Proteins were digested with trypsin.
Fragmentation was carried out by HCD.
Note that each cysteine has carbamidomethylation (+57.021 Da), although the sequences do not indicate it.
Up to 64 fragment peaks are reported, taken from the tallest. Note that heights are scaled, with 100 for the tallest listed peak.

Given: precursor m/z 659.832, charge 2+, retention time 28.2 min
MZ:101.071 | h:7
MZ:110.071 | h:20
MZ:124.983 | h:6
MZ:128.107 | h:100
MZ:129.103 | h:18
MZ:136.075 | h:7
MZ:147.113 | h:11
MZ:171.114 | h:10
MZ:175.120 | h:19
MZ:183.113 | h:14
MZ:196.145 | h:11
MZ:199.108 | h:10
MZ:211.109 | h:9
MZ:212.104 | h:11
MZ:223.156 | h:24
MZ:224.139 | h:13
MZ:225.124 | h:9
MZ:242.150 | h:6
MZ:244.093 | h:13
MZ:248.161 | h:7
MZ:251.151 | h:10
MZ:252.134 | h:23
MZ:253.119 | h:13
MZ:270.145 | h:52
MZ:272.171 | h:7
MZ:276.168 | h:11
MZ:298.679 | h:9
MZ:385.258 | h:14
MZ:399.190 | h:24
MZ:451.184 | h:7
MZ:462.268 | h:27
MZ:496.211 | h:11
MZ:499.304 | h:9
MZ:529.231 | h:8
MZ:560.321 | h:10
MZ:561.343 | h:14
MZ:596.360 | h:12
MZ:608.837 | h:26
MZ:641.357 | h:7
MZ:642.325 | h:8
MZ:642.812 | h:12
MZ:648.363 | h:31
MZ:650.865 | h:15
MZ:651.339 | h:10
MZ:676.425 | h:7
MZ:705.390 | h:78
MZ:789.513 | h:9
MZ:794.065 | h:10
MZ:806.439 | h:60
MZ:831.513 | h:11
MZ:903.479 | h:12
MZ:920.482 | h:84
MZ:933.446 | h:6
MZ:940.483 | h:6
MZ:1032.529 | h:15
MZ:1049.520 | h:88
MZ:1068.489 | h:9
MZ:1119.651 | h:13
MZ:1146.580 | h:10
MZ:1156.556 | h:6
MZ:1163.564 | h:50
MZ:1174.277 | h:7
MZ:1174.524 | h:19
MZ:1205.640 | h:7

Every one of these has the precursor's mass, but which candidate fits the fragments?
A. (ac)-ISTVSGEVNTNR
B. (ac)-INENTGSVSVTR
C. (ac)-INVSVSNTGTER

B
b and y ions that find a matching peak: 2 for A, 12 for B and 4 for C.

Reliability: 0.99
Ion assignments: {"a1": 128.107, "y1": 175.120, "a2": 242.150, "internal NE": 244.093, "b2-H2O": 252.134, "b2-NH3": 253.119, "b2": 270.145, "y2": 276.168, "b3": 399.190, "y4": 462.268, "b4-NH3": 496.211, "y5": 561.343, "y6": 648.363, "y7": 705.390, "y8": 806.439, "y9": 920.482, "y10": 1049.520, "y11": 1163.564}